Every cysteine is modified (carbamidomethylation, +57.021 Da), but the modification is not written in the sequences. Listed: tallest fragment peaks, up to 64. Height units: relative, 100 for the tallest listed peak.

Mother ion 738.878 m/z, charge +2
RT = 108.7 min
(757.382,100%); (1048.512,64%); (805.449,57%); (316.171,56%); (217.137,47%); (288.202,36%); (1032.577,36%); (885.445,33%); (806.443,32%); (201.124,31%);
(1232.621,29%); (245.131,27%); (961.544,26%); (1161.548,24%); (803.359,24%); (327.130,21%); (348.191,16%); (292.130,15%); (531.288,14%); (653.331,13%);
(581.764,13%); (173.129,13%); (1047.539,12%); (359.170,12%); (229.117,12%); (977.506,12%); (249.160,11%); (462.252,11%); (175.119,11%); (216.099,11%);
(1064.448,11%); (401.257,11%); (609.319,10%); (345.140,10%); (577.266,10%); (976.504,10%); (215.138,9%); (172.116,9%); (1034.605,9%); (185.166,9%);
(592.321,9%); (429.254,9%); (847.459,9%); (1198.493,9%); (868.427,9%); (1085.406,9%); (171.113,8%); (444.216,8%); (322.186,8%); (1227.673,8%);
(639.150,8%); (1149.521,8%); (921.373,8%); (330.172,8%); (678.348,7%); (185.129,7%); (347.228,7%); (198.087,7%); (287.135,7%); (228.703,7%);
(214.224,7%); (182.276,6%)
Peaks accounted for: y1 at 175.12, int IA at 185.13, int DL-CO at 201.12, a2 at 217.14, int DL at 229.12, b2 at 245.13, y2 at 288.20, int YQ at 292.13, b3 at 316.17, int ALY at 348.19, a4 at 401.26, b4 at 429.25, y5 at 531.29, b5 at 592.32, y7 at 757.38, y8-NH3 at 868.43, y8 at 885.45, y9 at 1048.51, y11 at 1232.62
Peptide matches:
  MIALYQPEAGDLR	very high, 99%
Mods: none
Elemental formula: C65H105N17O20S
Monoisotopic mass: 1475.7442 Da
Bonds covered: 8 of 12
Taxon: Aquifex aeolicus
Precursor neutral mass: 1475.741 Da
Residues the ladder does not order: M1-I2, P7-E8, A9-D11

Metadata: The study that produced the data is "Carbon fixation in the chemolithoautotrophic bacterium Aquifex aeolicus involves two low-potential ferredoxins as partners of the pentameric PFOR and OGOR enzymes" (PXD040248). Species sampled: Aquifex aeolicus. Sample conditions: strain: VF5; material: cells; medium: SME mineral medium with H2/CO2 and thiosulfate; time: late exponential phase; extract: soluble fraction. Proteins were cut into peptides with trypsin. Setup: Q Exactive, HCD.